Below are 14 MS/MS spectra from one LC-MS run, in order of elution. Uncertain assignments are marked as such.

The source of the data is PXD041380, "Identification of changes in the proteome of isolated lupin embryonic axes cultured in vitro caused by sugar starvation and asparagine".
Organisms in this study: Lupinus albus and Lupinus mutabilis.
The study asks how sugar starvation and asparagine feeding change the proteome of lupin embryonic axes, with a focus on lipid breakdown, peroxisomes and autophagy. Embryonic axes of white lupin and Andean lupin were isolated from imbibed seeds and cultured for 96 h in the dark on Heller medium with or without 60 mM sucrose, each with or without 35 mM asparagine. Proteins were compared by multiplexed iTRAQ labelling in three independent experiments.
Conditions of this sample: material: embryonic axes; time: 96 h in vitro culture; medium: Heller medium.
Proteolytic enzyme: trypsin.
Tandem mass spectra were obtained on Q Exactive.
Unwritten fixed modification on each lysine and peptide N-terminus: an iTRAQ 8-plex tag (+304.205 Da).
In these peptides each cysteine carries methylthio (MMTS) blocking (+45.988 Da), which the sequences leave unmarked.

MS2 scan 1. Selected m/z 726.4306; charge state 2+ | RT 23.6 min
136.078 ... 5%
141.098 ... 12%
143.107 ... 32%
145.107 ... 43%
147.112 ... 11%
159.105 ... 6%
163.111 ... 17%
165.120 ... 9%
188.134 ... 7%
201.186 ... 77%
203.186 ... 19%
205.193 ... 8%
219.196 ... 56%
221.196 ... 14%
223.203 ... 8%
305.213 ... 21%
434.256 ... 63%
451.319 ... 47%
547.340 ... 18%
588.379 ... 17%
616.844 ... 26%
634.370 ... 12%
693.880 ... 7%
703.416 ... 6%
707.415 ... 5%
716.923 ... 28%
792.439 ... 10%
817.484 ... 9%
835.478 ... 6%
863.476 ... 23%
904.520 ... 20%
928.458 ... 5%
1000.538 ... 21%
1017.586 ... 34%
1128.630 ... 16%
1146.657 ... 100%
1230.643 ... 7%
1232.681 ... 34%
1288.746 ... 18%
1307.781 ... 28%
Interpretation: ELSTGAHK as its M+1 isotope 99%
Matched peaks:
136.078 ... 5% ?
141.098 ... 12% ?
143.107 ... 32% ?
145.107 ... 43% ?
147.112 ... 11% ?
159.105 ... 6% ?
163.111 ... 17% ?
165.120 ... 9% ?
188.134 ... 7% ?
201.186 ... 77% ?
203.186 ... 19% ?
205.193 ... 8% ?
219.196 ... 56% ?
221.196 ... 14% ?
223.203 ... 8% ?
305.213 ... 21% whole tag
434.256 ... 63% b1
451.319 ... 47% y1
547.340 ... 18% b2
588.379 ... 17% y2
616.844 ... 26% ?
634.370 ... 12% b3
693.880 ... 7% ?
703.416 ... 6% ?
707.415 ... 5% ?
716.923 ... 28% p-H2O²⁺
792.439 ... 10% b5
817.484 ... 9% y5
835.478 ... 6% a6
863.476 ... 23% b6
904.520 ... 20% y6
928.458 ... 5% ?
1000.538 ... 21% b7
1017.586 ... 34% ?
1128.630 ... 16% ?
1146.657 ... 100% ?
1230.643 ... 7% ?
1232.681 ... 34% ?
1288.746 ... 18% ?
1307.781 ... 28% ?

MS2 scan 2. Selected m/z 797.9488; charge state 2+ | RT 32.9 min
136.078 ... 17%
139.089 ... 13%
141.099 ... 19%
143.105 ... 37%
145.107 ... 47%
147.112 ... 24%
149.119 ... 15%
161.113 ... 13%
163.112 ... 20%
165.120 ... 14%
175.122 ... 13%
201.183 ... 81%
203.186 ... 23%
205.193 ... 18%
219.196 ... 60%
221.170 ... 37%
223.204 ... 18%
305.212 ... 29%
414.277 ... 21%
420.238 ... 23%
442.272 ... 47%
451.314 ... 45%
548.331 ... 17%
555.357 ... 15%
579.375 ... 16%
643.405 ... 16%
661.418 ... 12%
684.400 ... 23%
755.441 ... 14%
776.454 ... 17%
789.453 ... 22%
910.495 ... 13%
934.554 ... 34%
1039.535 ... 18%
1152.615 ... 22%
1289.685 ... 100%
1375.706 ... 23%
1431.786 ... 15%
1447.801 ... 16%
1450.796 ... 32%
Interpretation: HLEAMEGAK as its M+1 isotope 99%
Matched peaks:
136.078 ... 17% ?
139.089 ... 13% ?
141.099 ... 19% ?
143.105 ... 37% ?
145.107 ... 47% ?
147.112 ... 24% ?
149.119 ... 15% ?
161.113 ... 13% ?
163.112 ... 20% ?
165.120 ... 14% ?
175.122 ... 13% ?
201.183 ... 81% ?
203.186 ... 23% ?
205.193 ... 18% ?
219.196 ... 60% ?
221.170 ... 37% ?
223.204 ... 18% ?
305.212 ... 29% whole tag
414.277 ... 21% a1
420.238 ... 23% y5²⁺
442.272 ... 47% b1
451.314 ... 45% y1
548.331 ... 17% ?
555.357 ... 15% b2
579.375 ... 16% y3
643.405 ... 16% ?
661.418 ... 12% ?
684.400 ... 23% b3
755.441 ... 14% b4
776.454 ... 17% ?
789.453 ... 22% ?
910.495 ... 13% y6
934.554 ... 34% ?
1039.535 ... 18% y7
1152.615 ... 22% y8
1289.685 ... 100% ?
1375.706 ... 23% ?
1431.786 ... 15% ?
1447.801 ... 16% ?
1450.796 ... 32% ?

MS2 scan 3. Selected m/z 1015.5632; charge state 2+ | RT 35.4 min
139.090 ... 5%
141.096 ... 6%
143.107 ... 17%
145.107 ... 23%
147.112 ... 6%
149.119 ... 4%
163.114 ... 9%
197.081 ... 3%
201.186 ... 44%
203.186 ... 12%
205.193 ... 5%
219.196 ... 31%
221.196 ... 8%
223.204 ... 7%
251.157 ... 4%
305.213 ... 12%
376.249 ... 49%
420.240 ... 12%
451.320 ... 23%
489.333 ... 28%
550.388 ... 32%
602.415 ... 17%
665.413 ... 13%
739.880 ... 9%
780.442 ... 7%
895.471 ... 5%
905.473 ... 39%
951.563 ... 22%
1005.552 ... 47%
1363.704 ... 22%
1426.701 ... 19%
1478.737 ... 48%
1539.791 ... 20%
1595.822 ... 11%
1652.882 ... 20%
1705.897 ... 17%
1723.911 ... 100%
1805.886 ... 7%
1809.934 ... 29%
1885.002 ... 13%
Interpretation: AILSSSNRDDDVK as its M+2 isotope 99%
Matched peaks:
139.090 ... 5% ?
141.096 ... 6% ?
143.107 ... 17% ?
145.107 ... 23% ?
147.112 ... 6% ?
149.119 ... 4% ?
163.114 ... 9% ?
197.081 ... 3% ?
201.186 ... 44% ?
203.186 ... 12% ?
205.193 ... 5% ?
219.196 ... 31% ?
221.196 ... 8% ?
223.204 ... 7% ?
251.157 ... 4% ?
305.213 ... 12% whole tag
376.249 ... 49% b1
420.240 ... 12% ?
451.320 ... 23% y1
489.333 ... 28% b2
550.388 ... 32% y2
602.415 ... 17% b3
665.413 ... 13% y3
739.880 ... 9% b11²⁺
780.442 ... 7% y4
895.471 ... 5% y5
905.473 ... 39% ?
951.563 ... 22% ?
1005.552 ... 47% p-H2O²⁺
1363.704 ... 22% b10
1426.701 ... 19% y10
1478.737 ... 48% b11
1539.791 ... 20% y11
1595.822 ... 11% ?
1652.882 ... 20% y12
1705.897 ... 17% ?
1723.911 ... 100% ?
1805.886 ... 7% ?
1809.934 ... 29% ?
1885.002 ... 13% ?

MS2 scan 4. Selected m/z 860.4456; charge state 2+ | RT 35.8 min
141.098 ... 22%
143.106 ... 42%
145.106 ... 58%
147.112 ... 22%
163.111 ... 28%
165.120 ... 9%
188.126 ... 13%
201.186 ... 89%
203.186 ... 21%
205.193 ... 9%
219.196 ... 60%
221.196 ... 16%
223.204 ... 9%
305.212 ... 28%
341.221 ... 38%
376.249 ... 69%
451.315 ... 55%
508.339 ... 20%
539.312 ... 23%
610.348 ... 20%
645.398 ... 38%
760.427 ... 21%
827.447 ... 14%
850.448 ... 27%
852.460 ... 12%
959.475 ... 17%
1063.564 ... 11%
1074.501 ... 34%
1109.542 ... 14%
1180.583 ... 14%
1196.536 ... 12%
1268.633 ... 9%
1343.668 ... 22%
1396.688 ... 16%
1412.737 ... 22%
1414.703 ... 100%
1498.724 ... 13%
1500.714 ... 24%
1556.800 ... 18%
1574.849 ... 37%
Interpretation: AYASFDDHGK as its M+1 isotope 90%
Matched peaks:
141.098 ... 22% ?
143.106 ... 42% ?
145.106 ... 58% ?
147.112 ... 22% ?
163.111 ... 28% ?
165.120 ... 9% ?
188.126 ... 13% ?
201.186 ... 89% ?
203.186 ... 21% ?
205.193 ... 9% ?
219.196 ... 60% ?
221.196 ... 16% ?
223.204 ... 9% ?
305.212 ... 28% whole tag
341.221 ... 38% ?
376.249 ... 69% b1
451.315 ... 55% y1
508.339 ... 20% y2
539.312 ... 23% b2
610.348 ... 20% b3
645.398 ... 38% y3
760.427 ... 21% y4
827.447 ... 14% ?
850.448 ... 27% ?
852.460 ... 12% ?
959.475 ... 17% b6
1063.564 ... 11% ?
1074.501 ... 34% b7
1109.542 ... 14% y7
1180.583 ... 14% y8
1196.536 ... 12% ?
1268.633 ... 9% ?
1343.668 ... 22% y9
1396.688 ... 16% ?
1412.737 ... 22% ?
1414.703 ... 100% ?
1498.724 ... 13% ?
1500.714 ... 24% ?
1556.800 ... 18% ?
1574.849 ... 37% ?

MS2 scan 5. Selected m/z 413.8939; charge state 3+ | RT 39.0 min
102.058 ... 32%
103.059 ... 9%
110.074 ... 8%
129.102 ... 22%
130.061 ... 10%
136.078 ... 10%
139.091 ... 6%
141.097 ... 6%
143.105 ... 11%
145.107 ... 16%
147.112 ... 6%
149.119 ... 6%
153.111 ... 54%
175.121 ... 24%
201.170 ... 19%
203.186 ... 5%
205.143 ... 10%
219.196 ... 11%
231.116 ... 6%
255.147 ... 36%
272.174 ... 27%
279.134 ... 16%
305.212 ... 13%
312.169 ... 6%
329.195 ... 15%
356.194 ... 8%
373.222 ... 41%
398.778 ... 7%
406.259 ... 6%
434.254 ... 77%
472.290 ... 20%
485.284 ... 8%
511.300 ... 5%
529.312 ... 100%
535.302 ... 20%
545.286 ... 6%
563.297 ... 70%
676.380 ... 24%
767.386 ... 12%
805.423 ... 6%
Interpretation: EEFGVTPR as its M+1 isotope 99%
Matched peaks:
102.058 ... 32% ?
103.059 ... 9% ?
110.074 ... 8% ?
129.102 ... 22% ?
130.061 ... 10% ?
136.078 ... 10% ?
139.091 ... 6% ?
141.097 ... 6% ?
143.105 ... 11% ?
145.107 ... 16% ?
147.112 ... 6% ?
149.119 ... 6% ?
153.111 ... 54% ?
175.121 ... 24% y1
201.170 ... 19% ?
203.186 ... 5% ?
205.143 ... 10% ?
219.196 ... 11% ?
231.116 ... 6% ?
255.147 ... 36% y2-NH3
272.174 ... 27% y2
279.134 ... 16% ?
305.212 ... 13% whole tag
312.169 ... 6% ?
329.195 ... 15% ?
356.194 ... 8% y3-NH3
373.222 ... 41% y3
398.778 ... 7% ?
406.259 ... 6% a1
434.254 ... 77% b1
472.290 ... 20% y4
485.284 ... 8% ?
511.300 ... 5% y5-H2O
529.312 ... 100% y5
535.302 ... 20% a2
545.286 ... 6% b2-H2O
563.297 ... 70% b2
676.380 ... 24% y6
767.386 ... 12% b4
805.423 ... 6% y7

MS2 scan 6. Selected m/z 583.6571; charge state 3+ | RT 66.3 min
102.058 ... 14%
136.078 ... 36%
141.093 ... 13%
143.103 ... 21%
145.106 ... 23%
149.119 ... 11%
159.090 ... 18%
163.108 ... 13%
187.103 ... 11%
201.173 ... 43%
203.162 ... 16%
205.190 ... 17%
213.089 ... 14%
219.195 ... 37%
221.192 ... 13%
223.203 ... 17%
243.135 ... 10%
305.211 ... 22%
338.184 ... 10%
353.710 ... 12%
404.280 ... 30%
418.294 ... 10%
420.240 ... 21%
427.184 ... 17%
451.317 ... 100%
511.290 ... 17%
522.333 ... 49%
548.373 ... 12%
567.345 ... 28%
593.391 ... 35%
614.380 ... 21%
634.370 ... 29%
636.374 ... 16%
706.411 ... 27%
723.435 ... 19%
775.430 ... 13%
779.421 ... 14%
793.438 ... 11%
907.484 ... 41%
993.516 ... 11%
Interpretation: VYPDVDAAYK 99%
Error: -6.4 ppm | Cleavage: one end was not made by the enzyme
Matched peaks:
102.058 ... 14% ?
136.078 ... 36% ?
141.093 ... 13% ?
143.103 ... 21% ?
145.106 ... 23% ?
149.119 ... 11% ?
159.090 ... 18% ?
163.108 ... 13% ?
187.103 ... 11% ?
201.173 ... 43% ?
203.162 ... 16% ?
205.190 ... 17% ?
213.089 ... 14% ?
219.195 ... 37% ?
221.192 ... 13% ?
223.203 ... 17% ?
243.135 ... 10% ?
305.211 ... 22% whole tag
338.184 ... 10% ?
353.710 ... 12% ?
404.280 ... 30% b1
418.294 ... 10% ?
420.240 ... 21% ?
427.184 ... 17% int. PDVD
451.317 ... 100% y1
511.290 ... 17% ?
522.333 ... 49% ?
548.373 ... 12% ?
567.345 ... 28% b2
593.391 ... 35% ?
614.380 ... 21% y2
634.370 ... 29% ?
636.374 ... 16% ?
706.411 ... 27% ?
723.435 ... 19% ?
775.430 ... 13% ?
779.421 ... 14% b4
793.438 ... 11% ?
907.484 ... 41% ?
993.516 ... 11% b6

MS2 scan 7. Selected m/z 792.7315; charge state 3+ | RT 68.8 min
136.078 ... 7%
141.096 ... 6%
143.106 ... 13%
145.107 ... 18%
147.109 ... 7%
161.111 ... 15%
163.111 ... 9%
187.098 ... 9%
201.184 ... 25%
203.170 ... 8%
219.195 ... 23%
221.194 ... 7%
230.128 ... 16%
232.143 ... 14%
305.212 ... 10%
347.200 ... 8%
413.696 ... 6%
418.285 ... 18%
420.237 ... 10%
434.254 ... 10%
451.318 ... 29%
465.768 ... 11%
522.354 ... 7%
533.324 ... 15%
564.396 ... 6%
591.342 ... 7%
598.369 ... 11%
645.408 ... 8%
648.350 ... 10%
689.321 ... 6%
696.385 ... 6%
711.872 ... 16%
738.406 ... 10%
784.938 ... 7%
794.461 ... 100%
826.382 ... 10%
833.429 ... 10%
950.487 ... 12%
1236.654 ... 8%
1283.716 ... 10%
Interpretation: EVNGAGINSSFAVHQDVN[Deamidated]GR 75% / TGQFPDPNSTDNAEFK 10%
More than one peptide fits the precursor and some of the fragments.
Matched peaks (top candidate):
136.078 ... 7% ?
141.096 ... 6% ?
143.106 ... 13% ?
145.107 ... 18% ?
147.109 ... 7% ?
161.111 ... 15% ?
163.111 ... 9% ?
187.098 ... 9% ?
201.184 ... 25% ?
203.170 ... 8% ?
219.195 ... 23% ?
221.194 ... 7% ?
230.128 ... 16% ?
232.143 ... 14% y2
305.212 ... 10% whole tag
347.200 ... 8% ?
413.696 ... 6% y7²⁺
418.285 ... 18% ?
420.237 ... 10% ?
434.254 ... 10% b1
451.318 ... 29% ?
465.768 ... 11% ?
522.354 ... 7% ?
533.324 ... 15% b2
564.396 ... 6% ?
591.342 ... 7% ?
598.369 ... 11% ?
645.408 ... 8% ?
648.350 ... 10% ?
689.321 ... 6% y6
696.385 ... 6% ?
711.872 ... 16% ?
738.406 ... 10% ?
784.938 ... 7% ?
794.461 ... 100% ?
826.382 ... 10% y7
833.429 ... 10% ?
950.487 ... 12% ?
1236.654 ... 8% ?
1283.716 ... 10% ?

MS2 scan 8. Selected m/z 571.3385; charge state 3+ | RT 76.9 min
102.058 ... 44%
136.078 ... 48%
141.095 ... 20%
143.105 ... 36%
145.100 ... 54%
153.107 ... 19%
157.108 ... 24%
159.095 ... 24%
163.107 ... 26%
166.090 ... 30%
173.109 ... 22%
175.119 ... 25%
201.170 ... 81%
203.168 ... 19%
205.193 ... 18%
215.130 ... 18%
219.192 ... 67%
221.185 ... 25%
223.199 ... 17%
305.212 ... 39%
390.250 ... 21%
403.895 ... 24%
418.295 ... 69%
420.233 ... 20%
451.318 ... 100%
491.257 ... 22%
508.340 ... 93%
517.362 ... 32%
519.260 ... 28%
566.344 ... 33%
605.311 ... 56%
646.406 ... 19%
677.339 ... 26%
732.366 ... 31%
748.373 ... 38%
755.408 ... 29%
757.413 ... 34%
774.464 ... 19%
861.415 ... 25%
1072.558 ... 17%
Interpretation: none found

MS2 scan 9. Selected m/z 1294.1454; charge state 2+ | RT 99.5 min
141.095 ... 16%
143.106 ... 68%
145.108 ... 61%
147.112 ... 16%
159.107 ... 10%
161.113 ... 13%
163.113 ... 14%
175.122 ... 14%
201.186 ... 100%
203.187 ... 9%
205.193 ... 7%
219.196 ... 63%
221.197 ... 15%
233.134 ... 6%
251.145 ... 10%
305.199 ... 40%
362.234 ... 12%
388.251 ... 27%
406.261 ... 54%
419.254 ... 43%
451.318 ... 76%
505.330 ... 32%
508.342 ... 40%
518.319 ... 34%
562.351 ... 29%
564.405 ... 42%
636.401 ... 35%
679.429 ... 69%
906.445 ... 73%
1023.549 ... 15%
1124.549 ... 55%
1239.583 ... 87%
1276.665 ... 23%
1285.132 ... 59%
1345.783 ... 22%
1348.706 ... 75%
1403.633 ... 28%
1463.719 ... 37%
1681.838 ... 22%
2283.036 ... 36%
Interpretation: TVGGGDDAFN[Deamidated]TFFSETGAGK 90%
Error: +2.4 ppm
Matched peaks:
141.095 ... 16% ?
143.106 ... 68% ?
145.108 ... 61% ?
147.112 ... 16% ?
159.107 ... 10% ?
161.113 ... 13% ?
163.113 ... 14% ?
175.122 ... 14% ?
201.186 ... 100% ?
203.187 ... 9% ?
205.193 ... 7% ?
219.196 ... 63% ?
221.197 ... 15% ?
233.134 ... 6% ?
251.145 ... 10% ?
305.199 ... 40% ?
362.234 ... 12% ?
388.251 ... 27% ?
406.261 ... 54% b1
419.254 ... 43% ?
451.318 ... 76% y1
505.330 ... 32% b2
508.342 ... 40% y2
518.319 ... 34% ?
562.351 ... 29% b3
564.405 ... 42% ?
636.401 ... 35% y4
679.429 ... 69% ?
906.445 ... 73% b7
1023.549 ... 15% ?
1124.549 ... 55% b9
1239.583 ... 87% b10
1276.665 ... 23% ?
1285.132 ... 59% p-H2O²⁺
1345.783 ... 22% ?
1348.706 ... 75% y10
1403.633 ... 28% ?
1463.719 ... 37% y11
1681.838 ... 22% y13
2283.036 ... 36% ?

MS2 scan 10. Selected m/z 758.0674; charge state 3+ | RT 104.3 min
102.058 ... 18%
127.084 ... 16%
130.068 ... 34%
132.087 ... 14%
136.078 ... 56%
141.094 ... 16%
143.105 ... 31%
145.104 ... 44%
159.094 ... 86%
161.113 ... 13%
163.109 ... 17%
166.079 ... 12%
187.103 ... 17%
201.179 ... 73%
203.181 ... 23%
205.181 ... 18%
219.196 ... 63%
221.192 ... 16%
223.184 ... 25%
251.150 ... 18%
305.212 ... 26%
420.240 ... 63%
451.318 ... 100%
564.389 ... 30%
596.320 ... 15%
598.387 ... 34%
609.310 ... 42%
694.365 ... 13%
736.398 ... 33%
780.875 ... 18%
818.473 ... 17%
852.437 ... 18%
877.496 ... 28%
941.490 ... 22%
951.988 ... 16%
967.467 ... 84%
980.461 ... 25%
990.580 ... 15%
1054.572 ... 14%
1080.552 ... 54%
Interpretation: DFGLDDIHIDDM[Oxidation]IK as its M+1 isotope 99%
Matched peaks:
102.058 ... 18% ?
127.084 ... 16% ?
130.068 ... 34% ?
132.087 ... 14% ?
136.078 ... 56% ?
141.094 ... 16% ?
143.105 ... 31% ?
145.104 ... 44% ?
159.094 ... 86% ?
161.113 ... 13% ?
163.109 ... 17% ?
166.079 ... 12% ?
187.103 ... 17% ?
201.179 ... 73% ?
203.181 ... 23% ?
205.181 ... 18% ?
219.196 ... 63% ?
221.192 ... 16% ?
223.184 ... 25% ?
251.150 ... 18% ?
305.212 ... 26% whole tag
420.240 ... 63% b1
451.318 ... 100% y1
564.389 ... 30% ?
596.320 ... 15% y7²⁺
598.387 ... 34% ?
609.310 ... 42% b8²⁺
694.365 ... 13% ?
736.398 ... 33% p-CH4SO³⁺
780.875 ... 18% b11²⁺
818.473 ... 17% ?
852.437 ... 18% b5
877.496 ... 28% y5-CH4SO
941.490 ... 22% y5
951.988 ... 16% ?
967.467 ... 84% b6
980.461 ... 25% ?
990.580 ... 15% y6-CH4SO
1054.572 ... 14% y6
1080.552 ... 54% b7

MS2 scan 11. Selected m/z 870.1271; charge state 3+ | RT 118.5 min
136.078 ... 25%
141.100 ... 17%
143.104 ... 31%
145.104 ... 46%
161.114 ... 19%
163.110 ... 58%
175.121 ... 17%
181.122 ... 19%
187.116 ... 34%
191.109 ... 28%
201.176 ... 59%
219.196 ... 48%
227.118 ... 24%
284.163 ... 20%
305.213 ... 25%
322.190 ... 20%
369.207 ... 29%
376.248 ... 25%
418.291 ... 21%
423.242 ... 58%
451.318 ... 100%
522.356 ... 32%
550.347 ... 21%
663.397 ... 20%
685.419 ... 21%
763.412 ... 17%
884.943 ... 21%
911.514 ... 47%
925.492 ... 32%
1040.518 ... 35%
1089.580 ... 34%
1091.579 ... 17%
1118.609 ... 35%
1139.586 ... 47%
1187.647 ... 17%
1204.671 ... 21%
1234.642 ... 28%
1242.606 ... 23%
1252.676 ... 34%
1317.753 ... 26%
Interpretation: SGTLFDN[Deamidated]VLITDDPEYAK as its M+1 isotope 85%
Matched peaks:
136.078 ... 25% imm Y
141.100 ... 17% ?
143.104 ... 31% ?
145.104 ... 46% ?
161.114 ... 19% ?
163.110 ... 58% ?
175.121 ... 17% ?
181.122 ... 19% ?
187.116 ... 34% ?
191.109 ... 28% ?
201.176 ... 59% ?
219.196 ... 48% ?
227.118 ... 24% ?
284.163 ... 20% ?
305.213 ... 25% whole tag
322.190 ... 20% ?
369.207 ... 29% ?
376.248 ... 25% ?
418.291 ... 21% ?
423.242 ... 58% ?
451.318 ... 100% y1
522.356 ... 32% y2
550.347 ... 21% ?
663.397 ... 20% b4
685.419 ... 21% y3
763.412 ... 17% ?
884.943 ... 21% ?
911.514 ... 47% y5
925.492 ... 32% b6
1040.518 ... 35% b7
1089.580 ... 34% ?
1091.579 ... 17% ?
1118.609 ... 35% ?
1139.586 ... 47% b8
1187.647 ... 17% ?
1204.671 ... 21% ?
1234.642 ... 28% ?
1242.606 ... 23% y8
1252.676 ... 34% b9
1317.753 ... 26% ?

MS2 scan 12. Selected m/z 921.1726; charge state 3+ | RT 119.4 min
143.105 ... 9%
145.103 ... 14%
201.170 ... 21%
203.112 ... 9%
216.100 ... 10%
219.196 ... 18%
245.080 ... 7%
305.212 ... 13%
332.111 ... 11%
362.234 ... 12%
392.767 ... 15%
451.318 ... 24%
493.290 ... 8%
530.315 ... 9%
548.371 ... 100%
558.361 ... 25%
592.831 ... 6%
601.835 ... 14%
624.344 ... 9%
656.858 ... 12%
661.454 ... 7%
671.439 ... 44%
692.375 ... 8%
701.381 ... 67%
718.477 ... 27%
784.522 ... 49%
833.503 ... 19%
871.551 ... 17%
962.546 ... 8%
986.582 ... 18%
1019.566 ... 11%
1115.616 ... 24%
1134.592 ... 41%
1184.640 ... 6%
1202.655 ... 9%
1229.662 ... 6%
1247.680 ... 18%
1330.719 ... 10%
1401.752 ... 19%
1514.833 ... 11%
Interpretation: GPVLLSDESQALLN[Deamidated]GEN[Deamidated]GLPK 99%
Error: -1.7 ppm
Matched peaks:
143.105 ... 9% ?
145.103 ... 14% ?
201.170 ... 21% ?
203.112 ... 9% ?
216.100 ... 10% ?
219.196 ... 18% ?
245.080 ... 7% ?
305.212 ... 13% whole tag
332.111 ... 11% int. SDE
362.234 ... 12% b1
392.767 ... 15% ?
451.318 ... 24% y1
493.290 ... 8% ?
530.315 ... 9% ?
548.371 ... 100% y2
558.361 ... 25% b3
592.831 ... 6% ?
601.835 ... 14% ?
624.344 ... 9% y9²⁺
656.858 ... 12% ?
661.454 ... 7% y3
671.439 ... 44% b4
692.375 ... 8% ?
701.381 ... 67% ?
718.477 ... 27% y4
784.522 ... 49% b5
833.503 ... 19% y5
871.551 ... 17% b6
962.546 ... 8% y6
986.582 ... 18% b7
1019.566 ... 11% y7
1115.616 ... 24% b8
1134.592 ... 41% y8
1184.640 ... 6% b9-H2O
1202.655 ... 9% b9
1229.662 ... 6% y9-H2O
1247.680 ... 18% y9
1330.719 ... 10% b10
1401.752 ... 19% b11
1514.833 ... 11% b12

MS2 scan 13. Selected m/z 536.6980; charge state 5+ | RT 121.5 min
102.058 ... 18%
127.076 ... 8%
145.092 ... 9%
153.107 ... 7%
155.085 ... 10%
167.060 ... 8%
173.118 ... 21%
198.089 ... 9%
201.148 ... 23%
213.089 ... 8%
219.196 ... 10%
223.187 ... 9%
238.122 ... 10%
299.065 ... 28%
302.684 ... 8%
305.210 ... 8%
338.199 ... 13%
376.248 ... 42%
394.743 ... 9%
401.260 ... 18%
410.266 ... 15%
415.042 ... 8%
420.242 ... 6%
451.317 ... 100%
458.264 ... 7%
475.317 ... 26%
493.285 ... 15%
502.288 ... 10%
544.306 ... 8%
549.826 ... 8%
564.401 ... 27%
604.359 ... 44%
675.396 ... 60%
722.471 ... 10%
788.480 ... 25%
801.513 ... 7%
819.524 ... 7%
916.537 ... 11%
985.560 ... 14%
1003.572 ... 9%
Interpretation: AVEAIQSVENVEGNGGPGTIK as its M+2 isotope 45% / AVEAIQSVENVEGN[Deamidated]GGPGTIK as its M+1 isotope 35% / AVEAIQSIETVEGNGGPGTIK as its M+1 isotope 15% / AVEAIQSVEN[Deamidated]VEGNGGPGTIK as its M+1 isotope 5%
Matched peaks (top candidate):
102.058 ... 18% ?
127.076 ... 8% ?
145.092 ... 9% ?
153.107 ... 7% ?
155.085 ... 10% ?
167.060 ... 8% ?
173.118 ... 21% ?
198.089 ... 9% ?
201.148 ... 23% ?
213.089 ... 8% ?
219.196 ... 10% ?
223.187 ... 9% ?
238.122 ... 10% ?
299.065 ... 28% ?
302.684 ... 8% ?
305.210 ... 8% whole tag
338.199 ... 13% ?
376.248 ... 42% b1
394.743 ... 9% ?
401.260 ... 18% y5-H2O²⁺
410.266 ... 15% y5²⁺
415.042 ... 8% ?
420.242 ... 6% ?
451.317 ... 100% y1
458.264 ... 7% ?
475.317 ... 26% b2
493.285 ... 15% ?
502.288 ... 10% ?
544.306 ... 8% y9-NH3²⁺
549.826 ... 8% ?
564.401 ... 27% y2
604.359 ... 44% b3
675.396 ... 60% b4
722.471 ... 10% y4
788.480 ... 25% b5
801.513 ... 7% y5-H2O
819.524 ... 7% y5
916.537 ... 11% b6
985.560 ... 14% b7-H2O
1003.572 ... 9% b7

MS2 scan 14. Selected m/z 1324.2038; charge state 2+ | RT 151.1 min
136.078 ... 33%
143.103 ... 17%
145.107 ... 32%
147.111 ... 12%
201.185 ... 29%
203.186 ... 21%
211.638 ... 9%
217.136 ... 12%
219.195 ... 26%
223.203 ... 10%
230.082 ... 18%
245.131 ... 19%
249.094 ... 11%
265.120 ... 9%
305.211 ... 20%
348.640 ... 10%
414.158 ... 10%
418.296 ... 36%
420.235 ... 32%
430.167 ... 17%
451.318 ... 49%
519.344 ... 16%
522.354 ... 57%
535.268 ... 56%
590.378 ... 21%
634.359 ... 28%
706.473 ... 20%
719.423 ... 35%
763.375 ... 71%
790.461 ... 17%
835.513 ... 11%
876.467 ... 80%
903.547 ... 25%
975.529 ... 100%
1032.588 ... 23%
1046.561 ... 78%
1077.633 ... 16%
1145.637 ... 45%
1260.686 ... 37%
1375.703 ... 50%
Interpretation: ITAEALELDGCTLEEALAK as its M+3 isotope 99%
Matched peaks:
136.078 ... 33% ?
143.103 ... 17% ?
145.107 ... 32% ?
147.111 ... 12% ?
201.185 ... 29% ?
203.186 ... 21% ?
211.638 ... 9% ?
217.136 ... 12% ?
219.195 ... 26% ?
223.203 ... 10% ?
230.082 ... 18% ?
245.131 ... 19% ?
249.094 ... 11% ?
265.120 ... 9% ?
305.211 ... 20% whole tag
348.640 ... 10% ?
414.158 ... 10% ?
418.296 ... 36% b1
420.235 ... 32% ?
430.167 ... 17% ?
451.318 ... 49% y1
519.344 ... 16% b2
522.354 ... 57% y2
535.268 ... 56% ?
590.378 ... 21% b3
634.359 ... 28% ?
706.473 ... 20% y4
719.423 ... 35% b4
763.375 ... 71% ?
790.461 ... 17% b5
835.513 ... 11% y5
876.467 ... 80% ?
903.547 ... 25% b6
975.529 ... 100% ?
1032.588 ... 23% b7
1046.561 ... 78% ?
1077.633 ... 16% y7
1145.637 ... 45% ?
1260.686 ... 37% b9
1375.703 ... 50% ?